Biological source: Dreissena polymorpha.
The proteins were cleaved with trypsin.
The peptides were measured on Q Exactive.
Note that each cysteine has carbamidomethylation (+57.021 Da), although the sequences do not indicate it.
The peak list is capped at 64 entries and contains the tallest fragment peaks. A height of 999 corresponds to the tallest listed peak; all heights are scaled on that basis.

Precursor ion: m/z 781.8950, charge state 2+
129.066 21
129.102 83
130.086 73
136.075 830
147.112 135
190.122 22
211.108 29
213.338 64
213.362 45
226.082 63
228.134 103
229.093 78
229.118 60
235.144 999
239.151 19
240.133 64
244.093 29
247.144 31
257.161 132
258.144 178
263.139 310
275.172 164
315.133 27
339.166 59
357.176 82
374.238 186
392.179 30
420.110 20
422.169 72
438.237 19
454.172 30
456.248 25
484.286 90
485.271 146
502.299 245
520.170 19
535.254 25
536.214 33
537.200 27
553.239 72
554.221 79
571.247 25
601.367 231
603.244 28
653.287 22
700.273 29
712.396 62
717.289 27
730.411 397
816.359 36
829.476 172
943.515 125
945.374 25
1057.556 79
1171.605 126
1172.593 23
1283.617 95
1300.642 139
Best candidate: YVENNNVEVQVQK (prob. 99%)
Backbone bonds with an ion: 11 of 12
Protein: Integrin beta (DPMN_036861, A0A9D4MDC5)
Order not fixed by the main ion series: Y1-V2
Fragment matches: y1-18 at 129.102 | y1-17 at 130.086 | Imm-Y at 136.075 | y1 at 147.112 | internal VE-18 at 211.108 | internal EN-18 at 226.082 | internal VQ at 228.134 | internal NN at 229.093 | internal VE at 229.118 | a2 at 235.144 | internal EN at 244.093 | y2-18 at 257.161 | y2-17 at 258.144 | b2 at 263.139 | y2 at 275.172 | internal EVQ-18 at 339.166 | internal EVQ at 357.176 | y3 at 374.238 | b3 at 392.179 | internal VEVQ at 456.248 | y4-18 at 484.286 | y4-17 at 485.271 | y4 at 502.299 | y5 at 601.367 | b5-17 at 603.244 | y6-18 at 712.396 | b6-17 at 717.289 | y6 at 730.411 | b7-17 at 816.359 | y7 at 829.476 | y8 at 943.515 | y9 at 1057.556 | y10 at 1171.605 | y11-17 at 1283.617 | y11 at 1300.642